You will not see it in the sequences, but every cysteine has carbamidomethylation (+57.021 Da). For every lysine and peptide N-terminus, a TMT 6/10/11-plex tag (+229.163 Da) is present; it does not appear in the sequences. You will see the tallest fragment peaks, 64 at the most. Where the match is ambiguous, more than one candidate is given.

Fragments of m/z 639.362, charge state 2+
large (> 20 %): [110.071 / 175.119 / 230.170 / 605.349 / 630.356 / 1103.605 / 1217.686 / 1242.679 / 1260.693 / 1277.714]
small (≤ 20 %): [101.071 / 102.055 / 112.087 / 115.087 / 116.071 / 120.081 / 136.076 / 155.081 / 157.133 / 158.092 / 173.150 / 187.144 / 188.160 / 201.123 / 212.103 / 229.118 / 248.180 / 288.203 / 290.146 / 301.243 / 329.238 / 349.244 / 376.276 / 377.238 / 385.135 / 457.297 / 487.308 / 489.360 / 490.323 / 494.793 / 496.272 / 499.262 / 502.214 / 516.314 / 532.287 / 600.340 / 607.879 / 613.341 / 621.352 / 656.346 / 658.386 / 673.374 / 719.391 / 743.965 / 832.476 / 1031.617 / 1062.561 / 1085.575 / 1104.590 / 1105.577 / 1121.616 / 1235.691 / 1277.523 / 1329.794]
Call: FIDNLRDR, 85%; FLDNLRDR, 15%
Modifications: only the fixed ones | Chemical formula: C53[13C]4H93N16[15N]O16 | Calculated mass: 1276.7091 Da | Intensity explained: 47% | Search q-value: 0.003 | Precursor neutral mass: 1276.709 Da | Residues whose order the peaks leave open: none
Annotation (top candidate): y1 at 175.119, y2 at 290.146, y5 at 673.374, b1 at 377.238, b2 at 490.323, b3 at 605.349, b4 at 719.391, b5 at 832.476, b6++ at 494.793, b7 at 1103.605, y1-NH3 at 158.092, y5-NH3 at 656.346, a1 at 349.244, parent-H2O++ at 630.356, parent at 1277.714, internal-DNLR at 499.262, R-NH3 immonium at 112.087, F immonium at 120.081, whole tag at 230.170

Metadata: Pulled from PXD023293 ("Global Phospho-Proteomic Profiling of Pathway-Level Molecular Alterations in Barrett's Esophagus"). Sample source (organism): Homo sapiens. Sample conditions: material: esophageal biopsy; multiplexed: Barrett's esophagus, paired adjacent normal and non-Barrett's control biopsies. Cleaved with trypsin. Instrument for these spectra: Q Exactive HF-X. Where isotope peaks gave a fragment's charge, it was converted to its singly charged m/z.